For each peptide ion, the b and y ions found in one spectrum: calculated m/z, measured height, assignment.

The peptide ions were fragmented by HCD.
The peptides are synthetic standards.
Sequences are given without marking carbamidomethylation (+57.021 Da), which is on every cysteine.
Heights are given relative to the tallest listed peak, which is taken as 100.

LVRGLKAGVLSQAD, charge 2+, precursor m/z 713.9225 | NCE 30
• (134.0448 21) <y1>
• (205.0819 14) <y2>
• (213.1598 8) <b2>
• (333.1405 26) <y3>
• (369.2609 15) <b3>
• (420.1725 35) <y4>
• (447.7978 15) <b9++>
• (504.3398 32) <b10++>
• (533.2566 16) <y5>
• (539.3664 39) <b5>
• (547.8558 26) <b11++>
• (611.8851 100) <b12++>
• (647.4037 74) <b13++>
• (667.4614 43) <b6>
• (738.4985 32) <b7>
• (760.3835 10) <y8>
• (795.5200 19) <b8>
• (888.4785 12) <y9>
• (894.5883 64) <b9>
• (1007.6724 80) <b10>
• (1094.7045 32) <b11>

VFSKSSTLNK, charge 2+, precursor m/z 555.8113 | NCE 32
• (147.1128 26) <y1>
• (247.1441 40) <b2>
• (261.1557 30) <y2>
• (334.1761 10) <b3>
• (374.2398 6) <y3>
• (389.2269 10) <y7++>
• (432.7429 46) <y8++>
• (462.2711 2) <b4>
• (475.2875 6) <y4>
• (506.2771 85) <y9++>
• (549.3031 4) <b5>
• (562.3195 16) <y5>
• (649.3515 62) <y6>
• (737.3828 6) <b7>
• (777.4465 21) <y7>
• (850.4669 6) <b8>
• (864.4785 100) <y8>
• (964.5098 3) <b9>
• (1011.5469 15) <y9>

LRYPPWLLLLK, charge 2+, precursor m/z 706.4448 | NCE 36
• (147.1128 38) <y1>
• (260.1969 40) <y2>
• (270.1924 11) <b2>
• (314.1843 4) <b5++>
• (373.2809 15) <y3>
• (407.2239 18) <b6++>
• (433.2558 9) <b3>
• (463.7660 55) <b7++>
• (486.3650 10) <y4>
• (490.3206 3) <y8++>
• (520.3080 17) <b8++>
• (530.3085 1) <b4>
• (576.8500 3) <b9++>
• (599.4490 2) <y5>
• (813.4406 68) <b6>
• (882.5811 4) <y7>
• (926.5247 100) <b7>
• (979.6339 7) <y8>
• (1039.6088 74) <b8>
• (1142.6973 3) <y9>
• (1152.6929 34) <b9>
• (1265.7769 9) <b10>

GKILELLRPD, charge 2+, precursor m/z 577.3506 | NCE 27
• (134.0448 1) <y1>
• (186.1237 100) <b2>
• (231.0975 44) <y2>
• (299.2078 56) <b3>
• (387.1987 27) <y3>
• (412.2918 29) <b4>
• (428.2504 3) <y7++>
• (462.3055 30) <b8++>
• (484.7924 2) <y8++>
• (500.2827 28) <y4>
• (510.8318 2) <b9++>
• (541.3344 14) <b5>
• (548.8398 6) <y9++>
• (613.3668 37) <y5>
• (654.4185 10) <b6>
• (742.4094 61) <y6>
• (767.5026 8) <b7>
• (855.4935 84) <y7>
• (923.6036 22) <b8>
• (968.5775 55) <y8>

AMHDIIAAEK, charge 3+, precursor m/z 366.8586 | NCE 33
• (147.1128 52) <y1>
• (228.0890 6) <b4++>
• (276.1554 21) <y2>
• (340.1438 16) <b3>
• (347.1925 30) <y3>
• (418.2296 64) <y4>
• (448.7455 2) <y8++>
• (455.1707 100) <b4>
• (531.3137 6) <y5>
• (568.2548 29) <b5>
• (759.4247 2) <y7>

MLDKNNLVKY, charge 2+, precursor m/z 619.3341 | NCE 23
• (182.0812 11) <y1>
• (245.1318 15) <b2>
• (310.1761 61) <y2>
• (360.1588 8) <b3>
• (409.2445 11) <y3>
• (415.2155 6) <b7++>
• (464.7497 4) <b8++>
• (497.2718 16) <y8++>
• (528.7972 15) <b9++>
• (553.8138 11) <y9++>
• (716.3396 4) <b6>
• (750.4145 16) <y6>
• (829.4236 23) <b7>
• (878.5094 7) <y7>
• (928.4921 100) <b8>
• (1106.6205 5) <y9>

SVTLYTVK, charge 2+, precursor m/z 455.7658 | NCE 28
• (147.1128 4) <y1>
• (187.1077 28) <b2>
• (246.1812 4) <y2>
• (288.1554 4) <b3>
• (347.2289 7) <y3>
• (362.7156 2) <y6++>
• (401.2395 1) <b4>
• (510.2922 18) <y4>
• (623.3763 13) <y5>
• (724.4240 100) <y6>
• (823.4924 1) <y7>

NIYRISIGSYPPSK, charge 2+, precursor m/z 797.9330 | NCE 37
• (147.1128 20) <y1>
• (228.1343 7) <b2>
• (234.1448 8) <y2>
• (331.1976 41) <y3>
• (428.2504 100) <y4>
• (547.2987 4) <b4>
• (591.3137 3) <y5>
• (917.5203 4) <b8>
• (1004.5524 35) <b9>
• (1167.6157 45) <b10>

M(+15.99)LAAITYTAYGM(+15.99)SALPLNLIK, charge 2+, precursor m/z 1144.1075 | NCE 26
• (261.1267 41) <b2>
• (332.1638 45) <b3>
• (403.2010 65) <b4>
• (516.2850 54) <b5>
• (697.4607 100) <y6>
• (810.5447 28) <y7>
• (968.6139 25) <y9>
• (1172.6708 62) <y11>
• (1335.7341 35) <y12>
• (1406.7712 29) <y13>
• (1507.8188 55) <y14>
• (1670.8822 48) <y15>
• (1771.9299 78) <y16>

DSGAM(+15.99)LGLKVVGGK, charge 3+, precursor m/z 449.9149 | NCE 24
• (147.1128 1) <y1>
• (180.6157 1) <y4++>
• (203.0663 16) <b2>
• (204.1343 1) <y2>
• (230.1499 1) <y5++>
• (260.0877 1) <b3>
• (261.1557 4) <y3>
• (294.1974 1) <y6++>
• (331.1248 1) <b4>
• (350.7394 1) <y7++>
• (360.2242 3) <y4>
• (379.2502 4) <y8++>
• (435.7922 5) <y9++>
• (445.2260 1) <b9++>
• (459.2926 2) <y5>
• (478.1602 1) <b5>
• (509.3099 17) <y10++>
• (544.8284 19) <y11++>
• (573.3392 100) <y12++>
• (587.3875 2) <y6>
• (601.3159 1) <b13++>
• (616.8552 7) <y13++>
• (648.2657 1) <b7>
• (700.4716 1) <y7>
• (757.4930 5) <y8>
• (761.3498 1) <b8>
• (870.5771 2) <y9>

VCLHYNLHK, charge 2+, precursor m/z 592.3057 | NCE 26
• (147.1128 37) <y1>
• (260.1064 78) <b2>
• (284.1717 32) <y2>
• (373.1904 16) <b3>
• (397.2558 5) <y3>
• (406.2141 15) <y6++>
• (462.7561 51) <y7++>
• (510.2493 27) <b4>
• (511.2987 14) <y4>
• (519.2529 55) <b8++>
• (542.7715 100) <y8++>
• (673.3126 13) <b5>
• (674.3621 55) <y5>
• (787.3556 9) <b6>
• (811.4210 75) <y6>
• (900.4396 51) <b7>
• (924.5050 83) <y7>
• (1037.4985 33) <b8>
• (1084.5356 7) <y8>